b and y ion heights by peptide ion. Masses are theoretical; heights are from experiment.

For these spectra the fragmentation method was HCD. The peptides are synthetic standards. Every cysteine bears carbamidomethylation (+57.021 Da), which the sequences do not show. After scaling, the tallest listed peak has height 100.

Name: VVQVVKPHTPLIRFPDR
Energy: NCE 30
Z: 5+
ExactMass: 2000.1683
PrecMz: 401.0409
masses: [175.119, 194.103, 199.144, 296.520, 327.203, 338.535, 345.688, 372.217, 402.230, 417.903, 426.271, 450.254, 458.772, 492.953, 507.298, 525.975, 534.267, 557.822, 558.998, 601.684, 626.352, 674.878, 738.925, 788.460, 1013.589]
heights: [54, 1, 10, 2, 14, 20, 1, 2, 12, 4, 3, 19, 20, 20, 100, 8, 4, 20, 29, 15, 14, 96, 13, 8, 1]
assignment: ["y1", "y3++", "b2", "b8+++", "b3", "y8+++", "y5++", "y9+++", "y6++", "y10+++", "b4", "y11+++", "y7++", "y12+++", "y8++", "y13+++", "y4", "y9++", "y14+++", "y15+++", "y10++", "y11++", "y12++", "y13++", "y8"]

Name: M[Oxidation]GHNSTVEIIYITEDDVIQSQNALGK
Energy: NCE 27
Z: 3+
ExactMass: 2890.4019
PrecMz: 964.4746
masses: [204.134, 317.218, 436.682, 493.224, 502.298, 549.766, 631.298, 717.389, 738.364, 845.448, 872.357, 958.532, 985.441, 1098.525, 1261.588, 1287.654, 1374.672, 1517.744]
heights: [46, 44, 25, 73, 37, 100, 80, 63, 24, 77, 25, 81, 80, 98, 34, 42, 22, 54]
assignment: ["y2", "y3", "b8++", "b9++", "y5", "b10++", "b11++", "y7", "b13++", "y8", "b8", "y9", "b9", "b10", "b11", "y12", "b12", "y14"]

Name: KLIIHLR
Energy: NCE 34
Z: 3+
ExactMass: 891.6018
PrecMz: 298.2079
masses: [175.119, 213.135, 242.186, 269.677, 288.203, 326.219, 355.270, 382.761, 425.262, 468.354, 538.346, 651.430]
heights: [53, 47, 2, 19, 57, 7, 5, 2, 85, 1, 100, 24]
assignment: ["y1", "y3++", "b2", "y4++", "y2", "y5++", "b3", "y6++", "y3", "b4", "y4", "y5"]

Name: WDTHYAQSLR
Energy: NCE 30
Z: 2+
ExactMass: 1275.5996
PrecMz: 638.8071
masses: [175.119, 288.203, 302.114, 375.235, 437.730, 488.254, 495.209, 503.294, 540.220, 545.767, 574.331, 703.283, 737.394, 774.321, 874.453, 975.501, 1090.528]
heights: [27, 7, 15, 11, 47, 63, 6, 18, 13, 26, 68, 10, 100, 3, 24, 17, 10]
assignment: ["y1", "y2", "b2", "y3", "y7++", "y8++", "b8++", "y4", "b4", "y9++", "y5", "b5", "y6", "b6", "y7", "y8", "y9"]